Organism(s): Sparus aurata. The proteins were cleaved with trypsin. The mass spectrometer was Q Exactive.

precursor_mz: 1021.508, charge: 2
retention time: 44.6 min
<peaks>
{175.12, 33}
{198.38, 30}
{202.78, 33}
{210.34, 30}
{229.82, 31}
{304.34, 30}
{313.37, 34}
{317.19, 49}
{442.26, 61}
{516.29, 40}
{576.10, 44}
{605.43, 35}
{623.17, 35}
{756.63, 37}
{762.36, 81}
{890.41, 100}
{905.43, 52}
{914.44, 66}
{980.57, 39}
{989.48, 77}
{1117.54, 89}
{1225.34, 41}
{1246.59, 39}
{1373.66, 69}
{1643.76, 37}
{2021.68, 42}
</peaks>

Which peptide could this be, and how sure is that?
ITPTQQQQQVQMDAQAAR
Confidence: confident

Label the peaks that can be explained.
890.41 -> y8 | 1117.54 -> y10 | 762.36 -> y7 | 989.48 -> y9 | 1373.66 -> y12 | 914.44 -> y16^2 | 905.43 -> y16-H2O^2 | 317.19 -> y3 | 516.29 -> y5 | 175.12 -> y1